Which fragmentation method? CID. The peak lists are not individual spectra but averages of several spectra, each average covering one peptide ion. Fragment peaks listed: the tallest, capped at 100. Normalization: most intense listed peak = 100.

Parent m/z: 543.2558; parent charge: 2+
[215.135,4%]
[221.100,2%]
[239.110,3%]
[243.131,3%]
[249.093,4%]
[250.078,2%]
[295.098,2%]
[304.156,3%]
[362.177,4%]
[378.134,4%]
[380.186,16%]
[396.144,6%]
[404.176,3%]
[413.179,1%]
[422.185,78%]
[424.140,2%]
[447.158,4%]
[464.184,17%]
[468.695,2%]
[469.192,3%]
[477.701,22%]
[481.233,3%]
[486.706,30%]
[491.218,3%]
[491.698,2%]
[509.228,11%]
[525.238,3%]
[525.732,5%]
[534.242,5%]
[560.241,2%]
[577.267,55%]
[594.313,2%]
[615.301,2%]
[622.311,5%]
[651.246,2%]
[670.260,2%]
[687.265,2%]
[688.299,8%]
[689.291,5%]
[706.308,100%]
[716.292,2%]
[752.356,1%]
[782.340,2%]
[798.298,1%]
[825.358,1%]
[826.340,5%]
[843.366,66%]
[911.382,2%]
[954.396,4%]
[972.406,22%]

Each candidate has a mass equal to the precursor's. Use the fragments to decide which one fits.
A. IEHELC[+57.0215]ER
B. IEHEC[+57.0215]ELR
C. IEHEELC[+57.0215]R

IEHELC[+57.0215]ER (A). b and y ions matched in the spectrum: 14 for A, 11 for B and 10 for C.

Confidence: 99%
Assigned peaks: 215.135 [a(2)], 243.131 [b(2)], 304.156 [y(2)], 362.177 [b(3)-H2O], 378.134 [internal-EHE-H2O], 380.186 [b(3)], 396.144 [internal-EHE], 413.179 [y(6)-H2O^2], 422.185 [y(6)^2], 447.158 [y(3)-NH3], 464.184 [y(3)], 477.701 [y(7)-H2O^2], 481.233 [a(4)], 486.706 [y(7)^2], 491.218 [b(4)-H2O], 509.228 [b(4)], 534.242 [precursor-H2O^2], 560.241 [y(4)-NH3], 577.267 [y(4)], 594.313 [a(5)], 622.311 [b(5)], 688.299 [y(5)-H2O], 689.291 [y(5)-H2O M+1], 706.308 [y(5)], 782.340 [b(6)], 825.358 [y(6)-H2O], 826.340 [y(6)-NH3], 843.366 [y(6)], 911.382 [b(7)], 954.396 [y(7)-H2O], 972.406 [y(7)]